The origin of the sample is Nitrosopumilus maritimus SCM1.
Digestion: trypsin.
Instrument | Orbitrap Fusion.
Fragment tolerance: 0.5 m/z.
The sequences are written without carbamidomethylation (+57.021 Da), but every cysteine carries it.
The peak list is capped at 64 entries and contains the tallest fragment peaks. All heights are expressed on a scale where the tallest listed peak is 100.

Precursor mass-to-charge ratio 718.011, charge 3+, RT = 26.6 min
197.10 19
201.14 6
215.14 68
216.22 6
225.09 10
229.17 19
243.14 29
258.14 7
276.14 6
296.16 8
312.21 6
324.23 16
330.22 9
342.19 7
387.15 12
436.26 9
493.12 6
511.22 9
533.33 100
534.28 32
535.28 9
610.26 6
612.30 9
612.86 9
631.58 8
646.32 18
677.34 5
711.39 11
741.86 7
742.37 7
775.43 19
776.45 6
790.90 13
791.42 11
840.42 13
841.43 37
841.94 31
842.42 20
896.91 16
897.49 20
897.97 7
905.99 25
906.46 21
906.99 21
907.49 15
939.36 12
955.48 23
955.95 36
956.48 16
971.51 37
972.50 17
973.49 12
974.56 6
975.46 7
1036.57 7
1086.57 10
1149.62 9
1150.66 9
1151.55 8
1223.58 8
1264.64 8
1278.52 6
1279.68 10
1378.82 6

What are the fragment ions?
[(276.14, "y2 +EK"), (436.26, "y3 +C"), (533.33, "y4 +P"), (646.32, "y5 +I"), (775.43, "y6 +E"), (971.51, "y8 +PV"), (1086.57, "y9 +D"), (1223.58, "y10 +H"), (612.30, "y10++"), (790.90, "y13++ +VEE"), (841.43, "y14++ +T"), (905.99, "y15++ +E"), (955.48, "y16++ +V"), (243.14, "b2 +EI"), (342.19, "b3 +V"), (1278.52, "b11"), (939.36, "b16++"), (258.14, "y2-H2O"), (896.91, "y15-H2O++"), (225.09, "b2-H2O"), (324.23, "b3-H2O"), (215.14, "a2"), (534.28, "y4 M+1"), (776.45, "y6 M+1"), (972.50, "y8 M+1")]

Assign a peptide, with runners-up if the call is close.
* EIVETVEEHDPVEIPCEK (confidence 99%)

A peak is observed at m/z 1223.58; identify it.
The signal at m/z 1223.58 is annotated y10: the last 10 residues (HDPVEIPCEK), charge 1+.

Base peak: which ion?
At m/z 533.33 the ion is y4, which denotes the last 4 residues (PCEK), charge 1+.